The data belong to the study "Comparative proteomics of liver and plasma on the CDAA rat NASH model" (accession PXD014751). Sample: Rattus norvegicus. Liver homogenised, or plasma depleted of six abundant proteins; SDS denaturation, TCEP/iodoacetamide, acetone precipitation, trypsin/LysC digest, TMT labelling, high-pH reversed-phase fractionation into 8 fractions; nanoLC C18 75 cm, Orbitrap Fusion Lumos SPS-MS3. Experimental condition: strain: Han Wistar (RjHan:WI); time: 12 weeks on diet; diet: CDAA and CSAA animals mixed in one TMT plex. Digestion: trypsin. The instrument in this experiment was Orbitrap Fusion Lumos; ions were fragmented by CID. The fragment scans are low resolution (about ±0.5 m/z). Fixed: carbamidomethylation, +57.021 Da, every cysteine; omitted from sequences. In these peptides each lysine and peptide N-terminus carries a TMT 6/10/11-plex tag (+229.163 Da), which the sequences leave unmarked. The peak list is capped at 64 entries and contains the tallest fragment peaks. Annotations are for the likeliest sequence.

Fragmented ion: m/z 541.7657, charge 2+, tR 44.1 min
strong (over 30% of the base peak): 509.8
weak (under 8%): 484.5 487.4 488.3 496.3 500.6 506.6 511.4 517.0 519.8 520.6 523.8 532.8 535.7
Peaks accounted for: 532.8 = p-H2O^2
Putative peptide: SM[+15.9949]VGCQR [possible]